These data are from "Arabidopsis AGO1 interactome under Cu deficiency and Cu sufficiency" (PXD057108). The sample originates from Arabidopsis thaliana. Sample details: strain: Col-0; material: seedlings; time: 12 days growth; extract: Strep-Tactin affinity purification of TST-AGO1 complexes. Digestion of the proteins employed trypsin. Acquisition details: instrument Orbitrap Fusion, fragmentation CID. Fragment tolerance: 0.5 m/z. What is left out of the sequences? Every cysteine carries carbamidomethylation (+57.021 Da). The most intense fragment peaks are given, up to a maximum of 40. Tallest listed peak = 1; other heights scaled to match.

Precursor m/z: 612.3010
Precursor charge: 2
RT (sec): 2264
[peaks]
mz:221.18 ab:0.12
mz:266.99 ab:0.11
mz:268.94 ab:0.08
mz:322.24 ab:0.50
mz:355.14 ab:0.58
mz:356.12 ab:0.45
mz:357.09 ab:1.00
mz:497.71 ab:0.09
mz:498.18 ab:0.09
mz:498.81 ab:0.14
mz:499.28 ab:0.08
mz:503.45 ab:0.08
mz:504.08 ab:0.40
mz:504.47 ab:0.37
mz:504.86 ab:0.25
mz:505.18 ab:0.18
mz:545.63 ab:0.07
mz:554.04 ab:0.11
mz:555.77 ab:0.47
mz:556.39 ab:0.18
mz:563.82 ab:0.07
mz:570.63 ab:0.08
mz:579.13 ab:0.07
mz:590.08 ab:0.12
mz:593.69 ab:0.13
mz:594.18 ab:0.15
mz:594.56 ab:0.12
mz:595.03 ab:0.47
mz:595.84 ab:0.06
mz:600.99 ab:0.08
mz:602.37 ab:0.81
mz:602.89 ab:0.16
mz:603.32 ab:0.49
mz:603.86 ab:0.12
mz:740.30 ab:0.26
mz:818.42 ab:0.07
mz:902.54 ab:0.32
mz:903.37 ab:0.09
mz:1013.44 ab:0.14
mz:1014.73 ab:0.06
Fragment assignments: 322.24 y2, 740.30 y6, 1013.44 y9, 555.77 y10 2+, 902.54 b9, 903.37 b9 M+1
Peptide matches:
* IPSSVSESDFR [probable]
Formula: C52H82N14O20 | Monoisotopic mass: 1222.5830 Da | Mass error: +3.6 ppm | Share of listed intensity explained: 19% | Cleavages seen: 4 of 10 | Precursor neutral mass: 1222.587 Da | Order not shown by the fragments: S3-V5, S6-D9, F10-R11